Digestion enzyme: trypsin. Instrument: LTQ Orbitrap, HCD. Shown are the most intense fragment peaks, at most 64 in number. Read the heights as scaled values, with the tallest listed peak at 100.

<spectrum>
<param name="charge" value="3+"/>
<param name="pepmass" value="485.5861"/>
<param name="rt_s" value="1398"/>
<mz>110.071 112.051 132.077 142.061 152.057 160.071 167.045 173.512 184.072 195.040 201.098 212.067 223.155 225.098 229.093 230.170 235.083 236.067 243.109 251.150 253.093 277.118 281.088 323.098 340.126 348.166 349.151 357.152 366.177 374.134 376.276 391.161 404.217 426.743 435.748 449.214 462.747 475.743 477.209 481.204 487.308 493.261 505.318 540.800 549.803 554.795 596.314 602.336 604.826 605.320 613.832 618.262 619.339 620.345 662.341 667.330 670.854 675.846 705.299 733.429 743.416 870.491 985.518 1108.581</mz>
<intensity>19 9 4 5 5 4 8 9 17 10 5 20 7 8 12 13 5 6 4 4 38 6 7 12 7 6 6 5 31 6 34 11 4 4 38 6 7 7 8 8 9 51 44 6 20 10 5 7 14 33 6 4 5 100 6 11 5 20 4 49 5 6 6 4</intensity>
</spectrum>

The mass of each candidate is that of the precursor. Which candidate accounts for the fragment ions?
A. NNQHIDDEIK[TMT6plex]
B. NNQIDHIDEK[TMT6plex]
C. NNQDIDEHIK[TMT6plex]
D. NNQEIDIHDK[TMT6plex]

The answer is NNQIDHIDEK[TMT6plex], option B. How many b and y ions does each candidate match? 7 for A, 13 for B, 8 for C and 6 for D.

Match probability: 99%
Assigned peaks: 376.276 -> y1; 505.318 -> y2; 620.345 -> y3; 733.429 -> y4; 870.491 -> y5; 435.748 -> y5^2; 985.518 -> y6; 493.261 -> y6^2; 549.803 -> y7^2; 613.832 -> y8^2; 670.854 -> y9^2; 229.093 -> b2; 357.152 -> b3; 487.308 -> y2-H2O; 602.336 -> y3-H2O; 426.743 -> y5-H2O^2; 540.800 -> y7-H2O^2; 604.826 -> y8-H2O^2; 605.320 -> y8-NH3^2; 662.341 -> y9-NH3^2; 212.067 -> b2-NH3; 340.126 -> b3-NH3; 705.299 -> b6-NH3; 201.098 -> a2; 223.155 -> int(HI-CO); 225.098 -> int(DH-CO); 243.109 -> int(NQ); 251.150 -> int(HI); 253.093 -> int(DH); 366.177 -> int(IDH); 481.204 -> int(DHID); 110.071 -> imm H; 230.170 -> tag ion